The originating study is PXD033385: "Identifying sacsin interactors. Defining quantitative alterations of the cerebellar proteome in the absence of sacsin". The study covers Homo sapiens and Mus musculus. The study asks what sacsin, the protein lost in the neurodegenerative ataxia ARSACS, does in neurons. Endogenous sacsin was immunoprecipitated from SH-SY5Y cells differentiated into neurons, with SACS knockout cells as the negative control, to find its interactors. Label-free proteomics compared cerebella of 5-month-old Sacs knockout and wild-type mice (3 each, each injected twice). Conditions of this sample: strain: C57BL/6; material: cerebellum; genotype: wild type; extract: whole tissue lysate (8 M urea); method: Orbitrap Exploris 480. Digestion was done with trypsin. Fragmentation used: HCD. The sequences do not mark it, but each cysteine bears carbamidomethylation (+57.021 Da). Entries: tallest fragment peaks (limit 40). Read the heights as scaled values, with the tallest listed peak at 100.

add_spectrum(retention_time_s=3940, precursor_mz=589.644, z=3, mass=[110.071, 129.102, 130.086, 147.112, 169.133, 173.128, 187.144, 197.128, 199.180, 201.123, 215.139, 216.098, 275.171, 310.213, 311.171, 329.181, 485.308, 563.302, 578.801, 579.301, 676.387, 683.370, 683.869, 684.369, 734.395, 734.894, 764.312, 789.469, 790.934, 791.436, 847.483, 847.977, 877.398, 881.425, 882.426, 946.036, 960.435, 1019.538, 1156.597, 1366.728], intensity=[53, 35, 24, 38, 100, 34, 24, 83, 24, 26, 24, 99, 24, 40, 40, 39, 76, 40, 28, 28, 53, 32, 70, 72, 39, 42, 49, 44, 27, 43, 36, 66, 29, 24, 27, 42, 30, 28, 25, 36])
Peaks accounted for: 110.071 -> immonium H, 129.102 -> y1-H2O+, 130.086 -> y1-NH3+, 147.112 -> y1+, 311.171 -> int(NIT-H2O), 329.181 -> int(NIT), 563.302 -> y5+, 676.387 -> y6+, 684.369 -> y12-H2O++, 764.312 -> b8+, 789.469 -> y7+, 877.398 -> b9+, 960.435 -> b10-H2O+
Assignment: N[Ammonia-loss]GGLGHMNITLLSDITK
Confidence: 20%
Runners-up: NGGLGHMN[Ammonia-loss]ITLLSDITK (20%)
Measured neutral mass: 1765.910 Da